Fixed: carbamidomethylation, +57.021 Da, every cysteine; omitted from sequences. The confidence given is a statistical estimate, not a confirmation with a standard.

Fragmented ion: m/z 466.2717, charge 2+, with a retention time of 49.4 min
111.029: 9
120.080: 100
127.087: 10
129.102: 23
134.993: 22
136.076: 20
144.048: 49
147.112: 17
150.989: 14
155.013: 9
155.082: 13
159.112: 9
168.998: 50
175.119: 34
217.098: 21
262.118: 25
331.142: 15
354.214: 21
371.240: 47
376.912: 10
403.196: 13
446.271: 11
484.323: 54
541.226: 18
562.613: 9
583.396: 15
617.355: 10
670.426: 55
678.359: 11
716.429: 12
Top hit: FNSVIPVR
Estimated confidence: 99%
Close rivals: -
Precursor mass error: +0.2 ppm
Share of listed intensity explained: 50%
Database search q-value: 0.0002
Precursor neutral mass: 930.529 Da
Annotated peaks:
111.029: 9 = ?
120.080: 100 = imm(F)
127.087: 10 = ?
129.102: 23 = ?
134.993: 22 = ?
136.076: 20 = ?
144.048: 49 = ?
147.112: 17 = ?
150.989: 14 = ?
155.013: 9 = ?
155.082: 13 = ?
159.112: 9 = ?
168.998: 50 = ?
175.119: 34 = y1
217.098: 21 = ?
262.118: 25 = b2
331.142: 15 = b3-H2O
354.214: 21 = y3-NH3
371.240: 47 = y3
376.912: 10 = ?
403.196: 13 = ?
446.271: 11 = ?
484.323: 54 = y4
541.226: 18 = ?
562.613: 9 = ?
583.396: 15 = y5
617.355: 10 = ?
670.426: 55 = y6
678.359: 11 = ?
716.429: 12 = ?

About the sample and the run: The sample was prepared from Homo sapiens. Experimental condition: strain: OSU-CLL; material: cells; treatment: alkyne-tagged analog 19; time: 2 h; extract: click-chemistry biotin azide streptavidin pull-down, tryptic digest. For digestion, trypsin was used. Instrument: Orbitrap Fusion Lumos (fragmentation by HCD).